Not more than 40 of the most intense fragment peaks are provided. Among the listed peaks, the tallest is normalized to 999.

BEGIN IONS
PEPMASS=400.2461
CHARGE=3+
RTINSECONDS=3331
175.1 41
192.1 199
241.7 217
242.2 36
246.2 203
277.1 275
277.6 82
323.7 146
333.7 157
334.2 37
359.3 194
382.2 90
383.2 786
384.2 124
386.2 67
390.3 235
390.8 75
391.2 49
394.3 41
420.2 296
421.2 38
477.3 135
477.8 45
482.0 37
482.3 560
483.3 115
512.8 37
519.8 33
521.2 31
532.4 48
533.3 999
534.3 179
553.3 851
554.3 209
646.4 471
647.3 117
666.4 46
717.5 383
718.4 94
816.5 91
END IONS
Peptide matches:
1) [TMTpro]-DILAVHAR	99%
Mods: a TMTpro tag on the N-terminus
Calculated mass: 1197.7154 Da
Error: +0.9 ppm
Intensity explained: 92%
Backbone bonds with an ion: 7 of 7
Source protein: Transcriptional regulator, MarR family (KY5_0861c, A0A291Q2C6)
Residues: 16-23
Precursor neutral mass: 1197.716 Da
Peak annotations: 175.1 -> y1 | 192.1 -> y3²⁺ | 241.7 -> y4²⁺ | 246.2 -> y2 | 277.1 -> y5²⁺ | 323.7 -> b3²⁺ | 333.7 -> y6²⁺ | 359.3 -> b4²⁺ | 383.2 -> y3 | 384.2 -> y3 13C | 390.3 -> y7²⁺ | 394.3 -> prec-H2O³⁺ | 420.2 -> b1 | 421.2 -> b1 13C | 477.3 -> b6²⁺ | 482.3 -> y4 | 483.3 -> y4 13C | 512.8 -> b7²⁺ | 533.3 -> b2 | 534.3 -> b2 13C | 553.3 -> y5 | 554.3 -> y5 13C | 646.4 -> b3 | 647.3 -> b3 13C | 666.4 -> y6 | 717.5 -> b4 | 718.4 -> b4 13C | 816.5 -> b5

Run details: The biological source of the sample is Streptomyces formicae. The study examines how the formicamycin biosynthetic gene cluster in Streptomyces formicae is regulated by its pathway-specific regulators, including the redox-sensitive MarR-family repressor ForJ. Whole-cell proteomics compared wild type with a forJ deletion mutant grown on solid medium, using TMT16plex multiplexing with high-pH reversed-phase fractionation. Conditions of this sample: material: whole-cell biomass; medium: SFM agar; time: 5 days growth. Protease used: trypsin. Spectra were acquired by CID fragmentation; the instrument was Orbitrap Eclipse. Fragment tolerance: 0.5 m/z.